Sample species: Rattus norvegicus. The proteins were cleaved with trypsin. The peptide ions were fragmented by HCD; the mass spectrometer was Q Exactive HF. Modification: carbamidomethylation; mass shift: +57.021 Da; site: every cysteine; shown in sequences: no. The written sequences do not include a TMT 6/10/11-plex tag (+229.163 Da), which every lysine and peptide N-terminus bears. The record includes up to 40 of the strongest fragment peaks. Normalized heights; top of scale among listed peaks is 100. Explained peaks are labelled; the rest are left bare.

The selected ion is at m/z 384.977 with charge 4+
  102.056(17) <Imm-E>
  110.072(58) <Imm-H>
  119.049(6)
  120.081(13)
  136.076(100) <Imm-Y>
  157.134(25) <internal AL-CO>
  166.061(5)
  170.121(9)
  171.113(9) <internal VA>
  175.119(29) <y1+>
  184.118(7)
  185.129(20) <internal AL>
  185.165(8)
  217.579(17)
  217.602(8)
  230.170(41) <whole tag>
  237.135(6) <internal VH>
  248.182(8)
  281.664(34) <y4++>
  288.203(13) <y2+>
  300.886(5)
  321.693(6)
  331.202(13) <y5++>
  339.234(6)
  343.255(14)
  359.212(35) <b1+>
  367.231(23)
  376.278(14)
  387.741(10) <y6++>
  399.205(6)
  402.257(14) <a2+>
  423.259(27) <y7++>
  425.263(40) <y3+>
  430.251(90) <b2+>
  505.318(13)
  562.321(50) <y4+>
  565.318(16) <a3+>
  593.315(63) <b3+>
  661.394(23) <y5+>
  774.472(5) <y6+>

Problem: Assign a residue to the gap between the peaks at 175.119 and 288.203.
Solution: Gap of 113.084 observed, consistent with residue mass 113.084 for leucine or isoleucine (L/I).

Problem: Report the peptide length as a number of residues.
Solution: Peptide length = 11 residues.

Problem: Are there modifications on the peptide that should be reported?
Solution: No, none to report.

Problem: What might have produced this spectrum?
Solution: EAYVALVHHIR - 99%

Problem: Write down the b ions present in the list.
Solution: b1, b2 and b3.